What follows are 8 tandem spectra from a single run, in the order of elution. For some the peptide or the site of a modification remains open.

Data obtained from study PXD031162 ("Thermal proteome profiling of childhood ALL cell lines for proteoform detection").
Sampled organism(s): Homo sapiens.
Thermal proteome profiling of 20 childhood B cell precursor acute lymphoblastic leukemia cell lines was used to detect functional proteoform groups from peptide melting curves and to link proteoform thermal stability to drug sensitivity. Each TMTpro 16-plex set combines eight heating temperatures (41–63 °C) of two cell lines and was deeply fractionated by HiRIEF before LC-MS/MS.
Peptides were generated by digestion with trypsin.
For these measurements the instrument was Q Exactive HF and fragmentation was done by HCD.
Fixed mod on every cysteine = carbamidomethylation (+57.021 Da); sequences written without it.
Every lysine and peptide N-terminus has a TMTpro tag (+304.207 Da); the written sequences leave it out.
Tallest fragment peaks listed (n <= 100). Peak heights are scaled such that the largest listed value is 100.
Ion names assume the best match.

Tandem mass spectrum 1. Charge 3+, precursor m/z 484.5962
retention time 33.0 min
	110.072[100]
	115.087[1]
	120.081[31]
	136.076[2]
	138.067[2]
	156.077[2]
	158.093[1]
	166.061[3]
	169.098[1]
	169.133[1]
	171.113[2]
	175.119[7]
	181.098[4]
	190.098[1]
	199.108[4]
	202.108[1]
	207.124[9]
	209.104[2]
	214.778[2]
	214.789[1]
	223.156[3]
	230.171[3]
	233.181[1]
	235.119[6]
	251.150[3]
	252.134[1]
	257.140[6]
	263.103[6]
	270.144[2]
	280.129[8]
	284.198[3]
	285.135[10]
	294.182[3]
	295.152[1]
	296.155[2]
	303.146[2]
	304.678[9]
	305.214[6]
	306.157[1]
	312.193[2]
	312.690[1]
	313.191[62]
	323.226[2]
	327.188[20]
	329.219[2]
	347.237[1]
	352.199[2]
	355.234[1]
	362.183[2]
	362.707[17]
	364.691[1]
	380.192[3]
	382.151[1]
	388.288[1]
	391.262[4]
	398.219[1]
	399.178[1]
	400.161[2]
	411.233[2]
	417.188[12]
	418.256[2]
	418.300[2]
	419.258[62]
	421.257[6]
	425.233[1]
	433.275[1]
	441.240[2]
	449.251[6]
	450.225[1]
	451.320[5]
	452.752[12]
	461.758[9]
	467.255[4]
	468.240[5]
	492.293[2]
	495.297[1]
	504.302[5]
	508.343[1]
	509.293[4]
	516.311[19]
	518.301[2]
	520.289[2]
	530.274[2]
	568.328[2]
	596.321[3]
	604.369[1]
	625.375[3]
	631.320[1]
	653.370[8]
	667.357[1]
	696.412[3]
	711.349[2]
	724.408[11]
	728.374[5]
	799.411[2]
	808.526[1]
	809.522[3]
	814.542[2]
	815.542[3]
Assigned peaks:
- y2 +FN, 280.129
- y3 +H, 417.188
- y4 +I, 530.274
- y5 +T, 631.320
- y6 +P, 728.374
- y6++, 364.691
- y7 +A, 799.411
- b1 +N, 419.258
- b2 +P, 516.311
- b3 +H, 653.370
- b3++, 327.188
- b4 +A, 724.408
- b4++, 362.707
- b5++ +P, 411.233
- b6++ +T, 461.758
- b7++ +I, 518.301
- y2-NH3, 263.103
- y3-H2O, 399.178
- y3-NH3, 400.161
- y6-NH3, 711.349
- b6-H2O++, 452.752
- b7-H2O++, 509.293
- a1, 391.262
- a3, 625.375
- a4, 696.412
- internal AP, 169.098
- internal PT-CO, 171.113
- internal PT-H2O, 181.098
- internal PT, 199.108
- internal PH-CO, 207.124
- internal HA, 209.104
- internal IH-CO, 223.156
- internal PH, 235.119
- internal IH, 251.150
- internal APT-H2O, 252.134
- internal HF-CO, 257.140
- internal APT, 270.144
- internal HF, 285.135
- internal PTI-H2O, 294.182
- internal PHA, 306.157
- internal PTI, 312.193
- internal TIH, 352.199
- internal IHF, 398.219
- internal PTIH, 449.251
- internal PTIHF, 596.321
- imm H, 110.072
- imm F, 120.081
- cleaved tag, 305.214
Best match: NPHAPTIHFN
P(correct): 99%
Lower-ranked matches: none
Backbone bonds with an ion: 8 of 9
Precursor neutral mass: 1450.767 Da
Order taken from the database: F9-N10

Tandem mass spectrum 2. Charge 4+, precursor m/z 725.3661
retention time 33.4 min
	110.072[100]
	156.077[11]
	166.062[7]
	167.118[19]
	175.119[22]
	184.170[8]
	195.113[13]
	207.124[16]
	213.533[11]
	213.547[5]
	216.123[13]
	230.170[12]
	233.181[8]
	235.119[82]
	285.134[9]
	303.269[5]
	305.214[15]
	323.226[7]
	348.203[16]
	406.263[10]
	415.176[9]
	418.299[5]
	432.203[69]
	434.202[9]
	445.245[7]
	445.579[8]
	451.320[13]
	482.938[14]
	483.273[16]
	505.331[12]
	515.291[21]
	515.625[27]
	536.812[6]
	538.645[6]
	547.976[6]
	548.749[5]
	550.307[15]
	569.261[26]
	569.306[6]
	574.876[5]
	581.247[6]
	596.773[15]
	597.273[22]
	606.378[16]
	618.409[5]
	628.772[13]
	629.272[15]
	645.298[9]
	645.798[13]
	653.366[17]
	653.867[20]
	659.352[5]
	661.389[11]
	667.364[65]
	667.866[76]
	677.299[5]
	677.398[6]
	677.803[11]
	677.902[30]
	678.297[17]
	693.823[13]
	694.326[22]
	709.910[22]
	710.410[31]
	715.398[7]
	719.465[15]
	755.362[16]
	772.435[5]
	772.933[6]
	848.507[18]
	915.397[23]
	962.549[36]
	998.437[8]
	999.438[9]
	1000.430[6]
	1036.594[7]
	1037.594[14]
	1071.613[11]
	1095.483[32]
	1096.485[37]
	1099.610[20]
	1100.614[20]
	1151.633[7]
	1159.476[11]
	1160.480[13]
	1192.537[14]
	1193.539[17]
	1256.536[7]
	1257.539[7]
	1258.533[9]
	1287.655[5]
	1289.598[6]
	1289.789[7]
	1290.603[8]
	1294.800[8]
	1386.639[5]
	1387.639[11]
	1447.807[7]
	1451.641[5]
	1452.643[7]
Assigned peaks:
- y1 +R, 175.119
- y3 +PC, 432.203
- y4 +H, 569.261
- y4++, 285.134
- y6 +SV, 755.362
- y7 +C, 915.397
- y9 +PM(+15.99), 1159.476
- y10 +P, 1256.536
- y10++, 628.772
- y11++ +P, 677.299
- b1 +T, 406.263
- b2 +V, 505.331
- b3 +T, 606.378
- b4 +I, 719.465
- b5 +E, 848.507
- b6 +N, 962.549
- b7 +H, 1099.610
- b7++, 550.307
- b9++ +PH, 667.364
- b9+++, 445.245
- b10+++ +L, 482.938
- b11++ +P, 772.435
- b11+++, 515.291
- y3-NH3, 415.176
- y8-CH4SO, 998.437
- y9-CH4SO, 1095.483
- y10-CH4SO, 1192.537
- y10-CH4SO++, 596.773
- y11-CH4SO, 1289.598
- y11-CH4SO++, 645.298
- y12-CH4SO, 1386.639
- b10-NH3++, 715.398
- a7, 1071.613
- internal PHL, 348.203
- imm H, 110.072
- cleaved tag, 305.214
- b9+++ isotope, 445.579
- b10+++ isotope, 483.273
- b11+++ isotope, 515.625
- y10-CH4SO++ isotope, 597.273
- y10++ isotope, 629.272
- y11-CH4SO++ isotope, 645.798
- b9++ isotope, 667.866
- y11++ isotope, 677.803
- b11++ isotope, 772.933
- y8-CH4SO isotope, 999.438
- y9-CH4SO isotope, 1096.485
- b7 isotope, 1100.614
- y9 isotope, 1160.480
- y10-CH4SO isotope, 1193.539
- y10 isotope, 1257.539
- y10 2nd isotope, 1258.533
- y11-CH4SO isotope, 1290.603
- y12-CH4SO isotope, 1387.639
Best match: TVTIENHPHLPPPPM(+15.99)CSVHPCR at M+2
P(correct): 98%
Lower-ranked matches: none
Backbone bonds with an ion: 17 of 21
Precursor neutral mass: 2897.435 Da (M+2 peak)
Order taken from the database: P8-H9, P14-M15, S17-V18, P20-C21

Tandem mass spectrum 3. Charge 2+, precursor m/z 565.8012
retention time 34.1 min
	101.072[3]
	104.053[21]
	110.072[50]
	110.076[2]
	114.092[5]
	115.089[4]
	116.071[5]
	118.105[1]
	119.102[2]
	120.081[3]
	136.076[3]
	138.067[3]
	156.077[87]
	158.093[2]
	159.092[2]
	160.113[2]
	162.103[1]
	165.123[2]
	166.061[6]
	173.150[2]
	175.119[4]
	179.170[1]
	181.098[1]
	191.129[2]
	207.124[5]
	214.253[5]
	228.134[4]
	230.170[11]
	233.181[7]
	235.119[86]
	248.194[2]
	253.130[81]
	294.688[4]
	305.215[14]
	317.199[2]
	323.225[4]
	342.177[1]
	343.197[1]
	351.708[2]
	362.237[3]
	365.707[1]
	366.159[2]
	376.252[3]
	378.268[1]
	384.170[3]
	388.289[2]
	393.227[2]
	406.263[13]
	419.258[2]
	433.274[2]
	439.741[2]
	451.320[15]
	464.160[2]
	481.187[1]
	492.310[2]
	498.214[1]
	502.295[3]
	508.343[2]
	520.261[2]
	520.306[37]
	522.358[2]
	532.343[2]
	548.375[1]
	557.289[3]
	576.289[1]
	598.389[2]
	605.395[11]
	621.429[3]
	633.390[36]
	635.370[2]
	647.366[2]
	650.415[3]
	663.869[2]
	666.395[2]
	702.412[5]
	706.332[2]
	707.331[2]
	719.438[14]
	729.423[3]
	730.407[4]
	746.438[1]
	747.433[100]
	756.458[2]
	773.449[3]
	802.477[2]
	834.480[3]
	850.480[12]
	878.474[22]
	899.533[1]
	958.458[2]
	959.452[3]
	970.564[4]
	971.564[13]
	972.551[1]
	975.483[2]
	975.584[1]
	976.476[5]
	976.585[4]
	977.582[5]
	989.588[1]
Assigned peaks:
- y1 +H, 156.077
- y2 +P, 253.130
- y3 +M, 384.170
- y4 +N, 498.214
- b1 +T, 406.263
- b2 +N, 520.306
- b3 +L, 633.390
- b4 +N, 747.433
- b5 +M, 878.474
- y1-H2O, 138.067
- y2-H2O, 235.119
- y3-H2O, 366.159
- y4-NH3, 481.187
- b2-H2O, 502.295
- b4-H2O, 729.423
- b4-NH3, 730.407
- a1, 378.268
- a2, 492.310
- a3, 605.395
- a4, 719.438
- a5, 850.480
- precursor-NH3++, 557.289
- internal NL, 228.134
- internal NLN, 342.177
- imm M, 104.053
- imm H, 110.072
- cleaved tag, 305.215
Best match: TNLNMPH
P(correct): 99%
Lower-ranked matches: none
Backbone bonds with an ion: 6 of 6
Precursor neutral mass: 1129.588 Da
Order taken from the database: none

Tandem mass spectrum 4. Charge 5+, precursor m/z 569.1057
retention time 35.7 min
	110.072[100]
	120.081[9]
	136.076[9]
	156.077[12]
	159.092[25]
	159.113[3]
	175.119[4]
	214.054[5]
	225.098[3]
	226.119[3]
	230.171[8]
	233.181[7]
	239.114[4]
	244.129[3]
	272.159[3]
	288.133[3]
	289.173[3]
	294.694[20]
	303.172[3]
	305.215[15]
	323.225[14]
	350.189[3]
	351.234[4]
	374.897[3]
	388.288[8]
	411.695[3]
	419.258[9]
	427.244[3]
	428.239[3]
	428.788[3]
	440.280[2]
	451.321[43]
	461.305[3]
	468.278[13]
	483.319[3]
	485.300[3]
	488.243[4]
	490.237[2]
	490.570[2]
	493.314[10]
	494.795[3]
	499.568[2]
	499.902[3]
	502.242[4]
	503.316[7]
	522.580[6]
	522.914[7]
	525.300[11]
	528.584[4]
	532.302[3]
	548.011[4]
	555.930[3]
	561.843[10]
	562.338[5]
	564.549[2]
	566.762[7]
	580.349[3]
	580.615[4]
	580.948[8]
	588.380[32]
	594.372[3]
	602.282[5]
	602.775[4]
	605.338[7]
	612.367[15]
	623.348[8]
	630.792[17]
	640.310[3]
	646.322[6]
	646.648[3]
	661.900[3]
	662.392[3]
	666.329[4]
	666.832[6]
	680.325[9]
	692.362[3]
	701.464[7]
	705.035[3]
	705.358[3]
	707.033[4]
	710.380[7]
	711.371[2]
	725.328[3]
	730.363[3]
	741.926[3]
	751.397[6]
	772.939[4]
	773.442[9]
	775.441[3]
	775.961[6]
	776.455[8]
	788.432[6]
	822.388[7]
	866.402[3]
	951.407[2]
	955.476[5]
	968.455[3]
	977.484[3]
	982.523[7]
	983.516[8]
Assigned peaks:
- y1 +K, 451.321
- y2 +H, 588.380
- y2++, 294.694
- y3 +I, 701.464
- y3++, 351.234
- y5++ +TW, 494.795
- b1 +Y, 468.278
- b2 +H, 605.338
- b2++, 303.172
- b5++ +CTH, 502.242
- b6++ +E, 566.762
- b7++ +A, 602.282
- b8++ +G, 630.792
- b9++ +V, 680.325
- b10+++ +H, 499.568
- b11+++ +S, 528.584
- b13+++ +VG, 580.615
- b15++ +LT, 977.484
- a1, 440.280
- internal HS, 225.098
- internal SVG-H2O, 226.119
- internal TH, 239.114
- internal SVG, 244.129
- internal GLT, 272.159
- internal TW, 288.133
- imm H, 110.072
- imm Y, 136.076
- imm W, 159.092
- cleaved tag, 305.215
- b10+++ isotope, 499.902
- b13+++ isotope, 580.948
Best match: YHCTHEAGVHSVGLTWIHK at M+1
P(correct): 99%
Lower-ranked matches: none
Backbone bonds with an ion: 15 of 18
Precursor neutral mass: 2840.492 Da (M+1 peak)
Order taken from the database: C3-H5, V12-G13

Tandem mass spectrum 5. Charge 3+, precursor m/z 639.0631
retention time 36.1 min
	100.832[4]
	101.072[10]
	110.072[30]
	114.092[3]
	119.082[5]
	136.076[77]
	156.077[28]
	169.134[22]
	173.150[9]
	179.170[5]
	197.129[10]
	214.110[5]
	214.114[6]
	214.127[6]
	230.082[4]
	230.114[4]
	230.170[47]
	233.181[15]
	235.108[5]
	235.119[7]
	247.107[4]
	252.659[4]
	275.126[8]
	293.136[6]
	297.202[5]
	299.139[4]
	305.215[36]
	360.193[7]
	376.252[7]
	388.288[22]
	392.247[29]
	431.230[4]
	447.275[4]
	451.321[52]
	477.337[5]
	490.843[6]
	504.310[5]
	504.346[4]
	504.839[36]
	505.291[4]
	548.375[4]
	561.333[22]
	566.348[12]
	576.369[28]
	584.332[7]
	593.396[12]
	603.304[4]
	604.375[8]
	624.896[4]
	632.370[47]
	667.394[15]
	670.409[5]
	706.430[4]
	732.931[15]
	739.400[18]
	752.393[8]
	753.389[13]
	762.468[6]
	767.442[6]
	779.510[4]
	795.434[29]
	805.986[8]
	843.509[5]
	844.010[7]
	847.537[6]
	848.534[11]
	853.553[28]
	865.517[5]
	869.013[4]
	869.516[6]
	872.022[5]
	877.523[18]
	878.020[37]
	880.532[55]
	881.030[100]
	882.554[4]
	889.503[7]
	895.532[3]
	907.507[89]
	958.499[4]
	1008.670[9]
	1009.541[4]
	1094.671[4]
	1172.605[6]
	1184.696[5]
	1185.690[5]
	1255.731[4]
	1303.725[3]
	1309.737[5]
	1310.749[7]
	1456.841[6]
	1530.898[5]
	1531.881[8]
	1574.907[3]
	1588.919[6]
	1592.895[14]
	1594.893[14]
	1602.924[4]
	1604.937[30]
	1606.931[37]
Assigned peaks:
- y1 +K, 451.321
- y2 +D, 566.348
- y3 +T, 667.394
- y5 +PE(+14.02), 907.507
- y6++ +K, 670.409
- y6+++, 447.275
- y8++ +LA, 762.468
- b1 +S, 392.247
- b3 +LA, 576.369
- b4 +K, 1008.670
- b4++, 504.839
- b6++ +PE(+14.02), 624.896
- b8++ +TD, 732.931
- y5-H2O, 889.503
- a2, 477.337
- a3, 548.375
- cleaved tag, 305.215
Best match: SLAKPE(+14.02)TDK
P(correct): 90%
Lower-ranked matches: none
Backbone bonds with an ion: 6 of 8
Precursor neutral mass: 1914.167 Da
Order taken from the database: L2-A3, P5-E6

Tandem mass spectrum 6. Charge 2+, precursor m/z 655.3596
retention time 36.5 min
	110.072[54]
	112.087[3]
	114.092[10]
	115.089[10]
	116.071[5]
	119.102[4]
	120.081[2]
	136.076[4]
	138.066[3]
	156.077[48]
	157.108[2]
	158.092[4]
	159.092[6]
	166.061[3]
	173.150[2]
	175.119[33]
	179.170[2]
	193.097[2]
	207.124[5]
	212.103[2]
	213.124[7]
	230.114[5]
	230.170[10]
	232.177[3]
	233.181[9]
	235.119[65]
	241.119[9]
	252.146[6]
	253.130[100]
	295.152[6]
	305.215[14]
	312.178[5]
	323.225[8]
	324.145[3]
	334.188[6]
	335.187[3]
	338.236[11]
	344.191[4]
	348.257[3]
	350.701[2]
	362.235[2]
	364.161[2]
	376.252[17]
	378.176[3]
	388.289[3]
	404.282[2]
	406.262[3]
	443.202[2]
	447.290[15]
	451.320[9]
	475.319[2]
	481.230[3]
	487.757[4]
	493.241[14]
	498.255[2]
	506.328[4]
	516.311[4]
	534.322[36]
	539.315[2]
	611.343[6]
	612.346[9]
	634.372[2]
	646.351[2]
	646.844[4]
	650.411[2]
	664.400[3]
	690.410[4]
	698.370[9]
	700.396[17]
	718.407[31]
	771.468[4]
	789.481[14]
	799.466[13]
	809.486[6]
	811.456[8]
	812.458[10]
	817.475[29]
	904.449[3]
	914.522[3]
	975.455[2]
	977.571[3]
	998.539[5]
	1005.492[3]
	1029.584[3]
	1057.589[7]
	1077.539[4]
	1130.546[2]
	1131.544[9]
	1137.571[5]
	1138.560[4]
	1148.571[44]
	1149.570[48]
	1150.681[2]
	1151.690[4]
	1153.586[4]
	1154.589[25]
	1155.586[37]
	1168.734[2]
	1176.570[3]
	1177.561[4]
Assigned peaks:
- y1 +R, 175.119
- y2 +H, 312.178
- y3 +W, 498.255
- y4 +I, 611.343
- b1 +T, 406.262
- b3 +YE, 698.370
- b4 +I, 811.456
- y1-H2O, 157.108
- y1-NH3, 158.092
- y2-NH3, 295.152
- y3-NH3, 481.230
- imm H, 110.072
- imm R-NH3, 112.087
- imm Y, 136.076
- imm W, 159.092
- cleaved tag, 305.215
- y4 isotope, 612.346
- b4 isotope, 812.458
Best match: TYEIWHR at M+1
P(correct): 70%
Lower-ranked matches: none
Precursor neutral mass: 1308.705 Da (M+1 peak)

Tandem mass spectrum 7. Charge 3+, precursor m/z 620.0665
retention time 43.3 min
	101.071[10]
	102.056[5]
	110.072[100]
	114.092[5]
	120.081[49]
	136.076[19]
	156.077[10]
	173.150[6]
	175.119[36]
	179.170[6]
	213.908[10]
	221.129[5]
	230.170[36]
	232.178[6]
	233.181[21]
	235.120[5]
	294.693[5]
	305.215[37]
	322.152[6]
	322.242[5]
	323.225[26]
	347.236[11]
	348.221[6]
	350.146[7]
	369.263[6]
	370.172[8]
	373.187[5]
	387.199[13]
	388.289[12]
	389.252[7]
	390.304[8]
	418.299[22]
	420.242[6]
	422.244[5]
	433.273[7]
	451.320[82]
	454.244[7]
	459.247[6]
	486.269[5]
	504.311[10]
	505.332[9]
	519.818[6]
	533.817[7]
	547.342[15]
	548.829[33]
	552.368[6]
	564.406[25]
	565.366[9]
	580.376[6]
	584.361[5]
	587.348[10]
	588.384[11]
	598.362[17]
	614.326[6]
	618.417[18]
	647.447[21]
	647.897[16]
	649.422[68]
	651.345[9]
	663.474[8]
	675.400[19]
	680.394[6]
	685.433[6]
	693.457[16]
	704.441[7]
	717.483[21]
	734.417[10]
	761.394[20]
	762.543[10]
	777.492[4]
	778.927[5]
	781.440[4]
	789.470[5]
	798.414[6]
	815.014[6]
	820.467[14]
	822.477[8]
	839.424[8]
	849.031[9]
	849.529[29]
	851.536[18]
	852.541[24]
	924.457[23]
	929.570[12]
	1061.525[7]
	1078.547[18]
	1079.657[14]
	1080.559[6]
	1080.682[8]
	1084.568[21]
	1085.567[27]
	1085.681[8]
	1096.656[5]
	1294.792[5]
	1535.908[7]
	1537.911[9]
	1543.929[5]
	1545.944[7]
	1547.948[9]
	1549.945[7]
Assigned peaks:
- y1 +K, 451.320
- y2 +L, 564.406
- y3 +V, 663.474
- y4 +V, 762.543
- b1++ +K, 369.263
- b4 +E(+14.02)TD, 1096.656
- b4++, 548.829
- b5++ +V, 598.362
- b6 +V, 1294.792
- b6++, 647.897
- b7++ +L, 704.441
- cleaved tag, 305.215
Best match: KE(+14.02)TDVVLK
P(correct): 60%
Lower-ranked matches: KETD(+14.02)VVLK (confidence 30%)
The site of the modification is ambiguous.
Precursor neutral mass: 1857.178 Da

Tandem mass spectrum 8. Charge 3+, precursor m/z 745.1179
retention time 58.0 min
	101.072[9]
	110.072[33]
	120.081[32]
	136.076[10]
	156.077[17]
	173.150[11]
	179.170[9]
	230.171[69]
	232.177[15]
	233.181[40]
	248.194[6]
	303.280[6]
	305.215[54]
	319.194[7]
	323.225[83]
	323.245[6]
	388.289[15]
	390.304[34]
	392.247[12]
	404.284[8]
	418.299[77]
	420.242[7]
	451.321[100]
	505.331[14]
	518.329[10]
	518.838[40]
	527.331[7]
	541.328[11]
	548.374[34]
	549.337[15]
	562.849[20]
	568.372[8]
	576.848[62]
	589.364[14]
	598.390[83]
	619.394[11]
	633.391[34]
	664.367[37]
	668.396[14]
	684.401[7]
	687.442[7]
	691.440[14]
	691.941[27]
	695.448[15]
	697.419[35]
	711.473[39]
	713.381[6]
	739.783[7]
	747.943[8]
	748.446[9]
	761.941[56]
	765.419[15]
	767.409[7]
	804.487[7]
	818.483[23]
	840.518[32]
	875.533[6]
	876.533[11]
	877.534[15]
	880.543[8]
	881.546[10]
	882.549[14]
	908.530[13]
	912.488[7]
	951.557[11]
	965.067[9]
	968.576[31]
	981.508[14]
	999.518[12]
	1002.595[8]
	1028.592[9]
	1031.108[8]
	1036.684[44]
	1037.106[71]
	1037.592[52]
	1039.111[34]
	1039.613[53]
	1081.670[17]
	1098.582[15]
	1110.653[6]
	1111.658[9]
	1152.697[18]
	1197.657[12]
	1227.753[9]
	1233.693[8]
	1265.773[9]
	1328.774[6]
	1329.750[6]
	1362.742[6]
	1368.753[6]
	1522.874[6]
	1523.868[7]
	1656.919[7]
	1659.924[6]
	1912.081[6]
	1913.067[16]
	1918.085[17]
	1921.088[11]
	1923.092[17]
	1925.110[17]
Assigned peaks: nothing assigned
Best match: unassigned
Precursor neutral mass: 2232.332 Da